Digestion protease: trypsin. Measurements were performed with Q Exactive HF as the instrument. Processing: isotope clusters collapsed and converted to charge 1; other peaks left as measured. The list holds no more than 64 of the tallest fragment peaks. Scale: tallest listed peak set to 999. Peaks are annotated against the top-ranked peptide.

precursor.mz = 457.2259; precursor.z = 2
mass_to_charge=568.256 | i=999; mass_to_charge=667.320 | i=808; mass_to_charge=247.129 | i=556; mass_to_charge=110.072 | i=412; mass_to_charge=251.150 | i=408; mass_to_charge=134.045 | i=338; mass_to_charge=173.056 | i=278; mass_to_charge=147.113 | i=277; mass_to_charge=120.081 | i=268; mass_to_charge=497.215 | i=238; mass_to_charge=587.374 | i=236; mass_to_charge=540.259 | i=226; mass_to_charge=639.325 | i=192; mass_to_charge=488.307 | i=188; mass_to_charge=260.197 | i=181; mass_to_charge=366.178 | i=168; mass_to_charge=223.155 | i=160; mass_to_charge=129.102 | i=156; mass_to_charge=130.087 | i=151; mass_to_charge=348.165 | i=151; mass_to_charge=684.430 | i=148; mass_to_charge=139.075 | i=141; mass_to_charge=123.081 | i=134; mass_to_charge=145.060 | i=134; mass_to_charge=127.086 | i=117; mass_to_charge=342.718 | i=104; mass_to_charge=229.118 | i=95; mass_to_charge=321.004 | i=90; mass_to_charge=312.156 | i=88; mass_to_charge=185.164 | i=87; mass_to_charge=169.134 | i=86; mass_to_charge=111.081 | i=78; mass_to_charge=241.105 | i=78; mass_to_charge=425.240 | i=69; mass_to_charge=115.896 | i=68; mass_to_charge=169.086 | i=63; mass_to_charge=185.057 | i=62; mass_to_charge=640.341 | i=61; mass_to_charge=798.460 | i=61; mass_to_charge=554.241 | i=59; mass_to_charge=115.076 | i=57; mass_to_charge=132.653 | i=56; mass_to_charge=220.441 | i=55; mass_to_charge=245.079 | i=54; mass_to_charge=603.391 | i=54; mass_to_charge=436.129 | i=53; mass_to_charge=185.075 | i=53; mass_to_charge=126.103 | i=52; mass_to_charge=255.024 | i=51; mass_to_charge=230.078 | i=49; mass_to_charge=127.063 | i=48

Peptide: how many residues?
Residue count: 8.

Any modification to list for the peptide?
No, nothing to report.

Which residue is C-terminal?
D, aspartate.

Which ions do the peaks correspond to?
134.045 y1 +D; 247.129 y2 +L; 251.150 b2 +HL; 366.178 b3 +D; 497.215 b4 +M; 568.256 b5 +A; 667.320 b6 +V; 229.118 y2-H2O; 348.165 b3-H2O; 223.155 a2; 540.259 a5; 639.325 a6; 110.072 imm H

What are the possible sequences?
* HLDMAVLD: 99%

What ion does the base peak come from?
Assignment for m/z 568.256: b5, i.e. the first 5 residues (HLDMA), charge 1+.

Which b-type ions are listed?
b2, b3, b4, b5 and b6.